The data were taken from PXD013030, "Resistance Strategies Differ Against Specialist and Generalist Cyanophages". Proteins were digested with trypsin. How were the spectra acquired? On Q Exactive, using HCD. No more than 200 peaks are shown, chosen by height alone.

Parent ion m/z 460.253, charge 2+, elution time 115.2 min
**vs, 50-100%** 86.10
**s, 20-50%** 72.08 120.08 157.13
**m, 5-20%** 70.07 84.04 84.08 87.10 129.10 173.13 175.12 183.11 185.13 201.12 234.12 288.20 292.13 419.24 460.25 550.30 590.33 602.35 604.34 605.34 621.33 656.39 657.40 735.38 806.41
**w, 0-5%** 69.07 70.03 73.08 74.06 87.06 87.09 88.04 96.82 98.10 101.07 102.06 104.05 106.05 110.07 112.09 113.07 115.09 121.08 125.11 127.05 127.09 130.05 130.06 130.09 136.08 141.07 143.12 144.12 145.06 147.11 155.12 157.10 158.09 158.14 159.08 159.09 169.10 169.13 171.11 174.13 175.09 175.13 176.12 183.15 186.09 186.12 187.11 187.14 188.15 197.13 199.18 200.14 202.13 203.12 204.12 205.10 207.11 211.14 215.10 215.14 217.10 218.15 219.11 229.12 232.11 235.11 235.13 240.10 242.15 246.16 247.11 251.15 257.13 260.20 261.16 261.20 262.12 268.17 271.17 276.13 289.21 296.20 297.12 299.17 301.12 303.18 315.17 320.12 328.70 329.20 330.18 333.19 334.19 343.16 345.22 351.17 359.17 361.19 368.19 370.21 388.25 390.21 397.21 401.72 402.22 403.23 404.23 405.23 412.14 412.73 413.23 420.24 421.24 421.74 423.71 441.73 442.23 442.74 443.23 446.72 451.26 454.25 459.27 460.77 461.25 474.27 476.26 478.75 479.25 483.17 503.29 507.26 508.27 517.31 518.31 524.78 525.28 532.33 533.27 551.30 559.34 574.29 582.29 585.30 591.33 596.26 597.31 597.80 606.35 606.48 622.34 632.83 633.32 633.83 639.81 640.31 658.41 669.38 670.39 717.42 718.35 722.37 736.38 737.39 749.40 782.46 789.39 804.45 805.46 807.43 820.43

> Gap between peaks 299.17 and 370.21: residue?
Taking the difference yields 71.04, in agreement with alanine (A), residue mass 71.04.

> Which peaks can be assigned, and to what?
y1 +R = 175.12, y2 +L = 288.20, y3 +D = 403.23, y4 +F = 550.30, y5 +A = 621.33, y6 +N = 735.38, y6++ = 368.19, y7 +A = 806.41, b2 +LA = 185.13, b3 +N = 299.17, b4 +A = 370.21, y1-NH3 = 158.09, y4-NH3 = 533.27, y6-NH3 = 718.35, y7-NH3 = 789.39, a2 = 157.13, a3 = 271.17, prec++ = 460.25, int(AN) = 186.09, int(DL-CO) = 201.12, int(AF) = 219.11, int(DL) = 229.12, int(ANA) = 257.13, imm L/I = 86.10, imm N = 87.06, imm D = 88.04, imm R-NH3 = 112.09, imm F = 120.08, imm L/I M+1 = 87.10, imm F M+1 = 121.08, a2 M+1 = 158.14, y1 M+1 = 176.12, int(DL-CO) M+1 = 202.13, y2 M+1 = 289.21, y4 M+1 = 551.30, y5 M+1 = 622.34, y6 M+1 = 736.38

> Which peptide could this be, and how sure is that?
1. LANAFDLR, 0.99

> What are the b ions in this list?
b2, b3 and b4.

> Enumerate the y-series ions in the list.
y1, y2, y3, y4, y5, y6 and y7.

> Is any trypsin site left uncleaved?
There are none.